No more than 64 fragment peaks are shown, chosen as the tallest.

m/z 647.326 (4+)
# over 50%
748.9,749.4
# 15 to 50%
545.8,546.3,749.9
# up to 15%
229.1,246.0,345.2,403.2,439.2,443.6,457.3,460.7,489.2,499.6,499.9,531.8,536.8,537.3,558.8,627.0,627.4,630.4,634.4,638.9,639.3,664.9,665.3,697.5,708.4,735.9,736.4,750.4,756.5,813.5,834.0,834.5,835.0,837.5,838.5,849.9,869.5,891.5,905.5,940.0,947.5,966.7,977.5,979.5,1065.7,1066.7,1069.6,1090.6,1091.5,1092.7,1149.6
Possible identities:
1. HTHFANPDGLPAPDQRSTALDVAR, 0.90
Mods: none; Elemental formula: C111H172N36O36; Matched intensity: 42%; Bond coverage: 6 of 23; Measured neutral mass: 2585.275 Da; Order not fixed by the main ion series: H1-N6, P7-D8, P11-A12, P13-D14, Q15-R24
Peak assignments: y14++ (748.9), b10++ (545.8), y14+++ (499.9), b9++ (489.2), b10-H2O++ (536.8), b10+ (1090.6), y12++ (664.9), y10++ (558.8), b6+ (708.4), b10+ isotope (1091.5), y16++ (834.0), b8++ (460.7), b14++ (735.9), b9+ (977.5)

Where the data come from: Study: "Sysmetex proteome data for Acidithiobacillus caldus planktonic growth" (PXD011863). The sample was sourced from Acidithiobacillus caldus. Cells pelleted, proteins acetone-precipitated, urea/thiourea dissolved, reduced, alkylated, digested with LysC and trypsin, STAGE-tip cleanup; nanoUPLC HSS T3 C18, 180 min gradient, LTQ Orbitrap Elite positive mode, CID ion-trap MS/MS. Proteins were digested with trypsin. The measurements were made on LTQ Orbitrap Elite. MS2 resolution: low (0.5 m/z tolerance).